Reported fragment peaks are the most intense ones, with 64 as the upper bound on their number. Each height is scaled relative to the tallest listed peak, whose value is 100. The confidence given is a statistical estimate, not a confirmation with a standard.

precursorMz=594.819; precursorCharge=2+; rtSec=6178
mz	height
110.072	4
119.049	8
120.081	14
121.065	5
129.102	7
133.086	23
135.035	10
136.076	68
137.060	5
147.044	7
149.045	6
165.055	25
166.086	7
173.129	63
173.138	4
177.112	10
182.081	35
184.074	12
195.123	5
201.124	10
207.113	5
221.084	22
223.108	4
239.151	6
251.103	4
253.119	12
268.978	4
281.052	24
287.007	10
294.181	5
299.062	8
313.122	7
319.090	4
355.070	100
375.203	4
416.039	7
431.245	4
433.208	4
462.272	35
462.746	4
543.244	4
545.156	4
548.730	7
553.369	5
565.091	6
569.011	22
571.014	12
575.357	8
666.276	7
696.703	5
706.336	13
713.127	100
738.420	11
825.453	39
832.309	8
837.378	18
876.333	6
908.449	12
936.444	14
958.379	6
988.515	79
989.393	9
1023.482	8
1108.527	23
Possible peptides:
* SIYSYLPAFK: almost certain
Calculated mass: 1187.6227 Da; Matched intensity: 33%; Cleavages seen: 6 of 9; Protein: Glycogenin-1 (GYG1, P46976); Location: 193-202; Species: Homo sapiens; Order not fixed by the main ion series: S1-I2, P7-A8, F9-K10
Assigned peaks: [(294.181, "y(2)"), (462.272, "y(4)"), (575.357, "y(5)"), (738.420, "y(6)"), (825.453, "y(7)"), (988.515, "y(8)"), (201.124, "b(2)"), (129.102, "y(1)-H2O"), (433.208, "b(4)-H2O"), (173.129, "a(2)"), (120.081, "imm F"), (136.076, "imm Y")]

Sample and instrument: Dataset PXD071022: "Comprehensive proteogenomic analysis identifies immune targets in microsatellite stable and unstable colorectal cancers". The sample under study is from Homo sapiens. Conditions of this sample: material: primary tumor tissue (colon); clinical group: colorectal adenocarcinoma; extract: HLA class I peptides (W6/32 immunoprecipitation). Peptides analyzed as is, no protease digest. MS instrument: Orbitrap Ascend.